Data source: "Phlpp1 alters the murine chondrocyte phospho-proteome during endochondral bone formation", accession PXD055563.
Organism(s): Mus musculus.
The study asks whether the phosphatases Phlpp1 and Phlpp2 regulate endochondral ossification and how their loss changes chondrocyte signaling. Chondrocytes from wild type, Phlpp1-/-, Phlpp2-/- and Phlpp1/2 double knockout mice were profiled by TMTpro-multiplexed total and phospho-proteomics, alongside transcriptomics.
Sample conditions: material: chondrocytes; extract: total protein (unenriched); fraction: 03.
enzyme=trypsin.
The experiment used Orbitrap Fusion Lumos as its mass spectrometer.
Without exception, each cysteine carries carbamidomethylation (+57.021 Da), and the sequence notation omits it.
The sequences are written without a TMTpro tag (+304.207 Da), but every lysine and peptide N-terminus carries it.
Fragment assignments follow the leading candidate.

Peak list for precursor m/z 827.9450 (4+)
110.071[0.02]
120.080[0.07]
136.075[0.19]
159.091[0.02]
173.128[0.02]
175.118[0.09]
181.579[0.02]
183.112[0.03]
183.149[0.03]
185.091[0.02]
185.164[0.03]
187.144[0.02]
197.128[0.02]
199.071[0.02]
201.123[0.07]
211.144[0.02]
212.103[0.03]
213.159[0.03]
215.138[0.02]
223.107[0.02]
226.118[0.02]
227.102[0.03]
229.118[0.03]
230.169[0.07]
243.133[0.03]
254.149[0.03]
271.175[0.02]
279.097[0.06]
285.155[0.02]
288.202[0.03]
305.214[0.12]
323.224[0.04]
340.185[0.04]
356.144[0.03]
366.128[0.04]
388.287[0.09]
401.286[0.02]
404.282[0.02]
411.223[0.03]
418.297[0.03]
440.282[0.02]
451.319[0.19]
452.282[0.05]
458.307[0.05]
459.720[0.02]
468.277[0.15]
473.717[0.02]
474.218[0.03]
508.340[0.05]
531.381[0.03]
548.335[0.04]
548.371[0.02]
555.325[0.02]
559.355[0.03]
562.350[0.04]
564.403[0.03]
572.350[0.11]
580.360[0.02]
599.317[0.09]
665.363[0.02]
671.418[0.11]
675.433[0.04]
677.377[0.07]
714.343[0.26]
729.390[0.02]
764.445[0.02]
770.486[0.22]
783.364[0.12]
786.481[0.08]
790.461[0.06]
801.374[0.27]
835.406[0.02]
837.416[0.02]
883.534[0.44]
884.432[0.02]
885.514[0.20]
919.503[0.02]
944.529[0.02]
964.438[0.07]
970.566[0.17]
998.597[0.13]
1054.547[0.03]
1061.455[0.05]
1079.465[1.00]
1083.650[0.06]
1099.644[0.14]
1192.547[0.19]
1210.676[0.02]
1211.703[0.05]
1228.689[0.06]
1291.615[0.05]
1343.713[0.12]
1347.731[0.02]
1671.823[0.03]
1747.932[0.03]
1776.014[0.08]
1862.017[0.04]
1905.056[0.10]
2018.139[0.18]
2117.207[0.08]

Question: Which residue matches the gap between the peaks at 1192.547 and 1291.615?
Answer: The separation is 99.068, consistent with valine (V) at residue mass 99.068.

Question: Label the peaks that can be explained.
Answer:
imm(Y)	136.08
y1	175.12
internal-IV-28	185.16
internal-TL-28	187.14
internal-TL-18	197.13
internal-DI-28	201.12
internal-IV	213.16
internal-TL	215.14
internal-DI	229.12
internal-LE	243.13
y2-17	271.18
internal-YD	279.10
internal-NGL	285.16
y2	288.20
cleaved tag	305.21
internal-DSY	366.13
y3	401.29
a1	440.28
y4	458.31
b1	468.28
internal-KD	548.34
y5-17	555.33
internal-EK	562.35
y5	572.35
b2	599.32
y6	671.42
internal-LEK	675.43
internal-EKD	677.38
b3	714.34
y7	770.49
b4-18	783.36
internal-LEKD	790.46
b4	801.37
y8	885.51
b5	964.44
y9	998.60
b6-18	1061.46
b6	1079.47
y10	1099.64
b7	1192.55
y11-18	1210.68
y11	1228.69
b8	1291.62
y12	1343.71
y13	1776.01
y14	1905.06
y15	2018.14
y16	2117.21

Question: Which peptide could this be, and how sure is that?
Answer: YMDSYDIVLEKDETLDVVNGLLR 0.99

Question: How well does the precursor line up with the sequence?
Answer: From the calculated m/z, 827.9449, an error of +0.1 ppm follows.

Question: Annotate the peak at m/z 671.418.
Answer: m/z 671.418: y6, the last 6 residues (VNGLLR), charge 1+.